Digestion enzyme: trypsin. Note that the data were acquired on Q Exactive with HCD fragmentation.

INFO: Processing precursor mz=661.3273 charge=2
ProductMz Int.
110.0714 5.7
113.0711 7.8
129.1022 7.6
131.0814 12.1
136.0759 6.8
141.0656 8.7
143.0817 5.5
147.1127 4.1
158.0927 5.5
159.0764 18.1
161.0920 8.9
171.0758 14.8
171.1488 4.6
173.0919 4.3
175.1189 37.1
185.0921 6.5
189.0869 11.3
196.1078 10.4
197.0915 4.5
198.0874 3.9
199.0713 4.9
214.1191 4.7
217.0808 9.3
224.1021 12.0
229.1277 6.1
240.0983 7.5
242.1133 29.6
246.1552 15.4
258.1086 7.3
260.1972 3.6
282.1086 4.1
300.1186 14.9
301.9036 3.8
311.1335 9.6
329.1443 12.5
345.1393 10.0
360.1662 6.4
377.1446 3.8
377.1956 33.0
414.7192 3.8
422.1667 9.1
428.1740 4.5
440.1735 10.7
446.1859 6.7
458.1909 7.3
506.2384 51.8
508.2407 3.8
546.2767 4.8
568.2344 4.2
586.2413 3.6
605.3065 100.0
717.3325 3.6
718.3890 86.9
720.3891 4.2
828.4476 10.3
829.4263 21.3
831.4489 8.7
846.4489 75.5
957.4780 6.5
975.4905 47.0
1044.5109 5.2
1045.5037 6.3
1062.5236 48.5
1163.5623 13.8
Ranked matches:
- GTTSEQIVEMAR, very strong
Mods: none
Share of listed intensity explained: 79%
Backbone bonds with an ion: 10 of 11
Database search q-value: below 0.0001
Residues whose order the peaks leave open: G1-T2
Fragment annotation: y1 175.1189, y2 246.1552, y3 377.1956, y4 506.2384, y5 605.3065, y6 718.3890, y7 846.4489, y8 975.4905, y9 1062.5236, y10 1163.5623, b2 159.0764, y1-NH3 158.0927, y2-NH3 229.1277, y3-NH3 360.1662, y7-NH3 829.4263, y7-H2O²⁺ 414.7192, y8-H2O 957.4780, y9-H2O 1044.5109, y9-NH3 1045.5037, b2-H2O 141.0656, b3-H2O 242.1133, b4-H2O 329.1443, b5-H2O 458.1909, b6-H2O 586.2413, a2 131.0814, int(TS-CO) 161.0920, int(TS-H2O) 171.0758, int(TS) 189.0869, int(SE-H2O) 199.0713, int(SE) 217.0808, int(EQ-H2O) 240.0983, int(EQ) 258.1086, int(SEQ) 345.1393, int(TSEQ) 446.1859